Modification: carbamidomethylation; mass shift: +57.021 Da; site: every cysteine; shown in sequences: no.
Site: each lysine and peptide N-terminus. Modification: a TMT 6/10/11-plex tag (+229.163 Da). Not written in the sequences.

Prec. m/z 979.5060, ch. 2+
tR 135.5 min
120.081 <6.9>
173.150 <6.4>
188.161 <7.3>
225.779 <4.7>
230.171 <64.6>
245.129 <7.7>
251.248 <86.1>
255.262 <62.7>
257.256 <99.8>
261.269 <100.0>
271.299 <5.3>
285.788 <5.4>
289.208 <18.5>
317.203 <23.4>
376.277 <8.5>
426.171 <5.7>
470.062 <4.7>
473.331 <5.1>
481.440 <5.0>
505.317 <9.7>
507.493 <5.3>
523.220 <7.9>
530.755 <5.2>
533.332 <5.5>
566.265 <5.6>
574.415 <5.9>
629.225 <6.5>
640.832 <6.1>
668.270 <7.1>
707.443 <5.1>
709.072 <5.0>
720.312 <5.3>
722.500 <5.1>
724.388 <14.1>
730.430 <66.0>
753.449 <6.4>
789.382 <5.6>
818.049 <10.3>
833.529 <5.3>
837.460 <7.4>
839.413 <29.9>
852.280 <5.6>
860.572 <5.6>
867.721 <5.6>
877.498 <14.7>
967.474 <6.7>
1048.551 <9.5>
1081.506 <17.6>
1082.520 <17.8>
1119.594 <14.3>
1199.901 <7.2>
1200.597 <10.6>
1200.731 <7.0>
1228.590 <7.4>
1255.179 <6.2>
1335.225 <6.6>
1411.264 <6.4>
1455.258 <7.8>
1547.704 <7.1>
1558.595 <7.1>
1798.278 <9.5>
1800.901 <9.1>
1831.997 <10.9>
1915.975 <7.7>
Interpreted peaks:
376.277  y1
505.317  y2
730.430  y4
877.498  y5
1048.551  y7
1119.594  y8
317.203  b1
724.388  b4
839.413  b5
967.474  b7
1081.506  b8
1228.590  b9
289.208  a1
533.332  a3
1200.597  a9
523.220  internal PFYD
120.081  imm F
230.171  whole tag
Interpretation: SPFYDAGNFPQEK
Estimated probability: 99%
Alternatives: -
Mods: only the fixed ones; Elemental formula: C85[13C]8H134N18[15N]2O26; Calculated mass: 1956.9987 Da; Error: -0.7 ppm; Intensity explained: 35%; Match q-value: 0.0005; Neutral mass: 1956.997 Da

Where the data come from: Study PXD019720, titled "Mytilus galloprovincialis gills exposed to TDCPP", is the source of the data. Origin (species): Mytilus galloprovincialis. Experimental condition: run type: fraction series; material: gills; mixed conditions: control, solvent control (acetone) and TDCPP 10 µg/L at 7 and 28 days; extract: high pH reversed-phase peptide fraction; fraction: fraction 5. Enzyme: trypsin. What were the spectra measured on? LTQ Orbitrap Elite.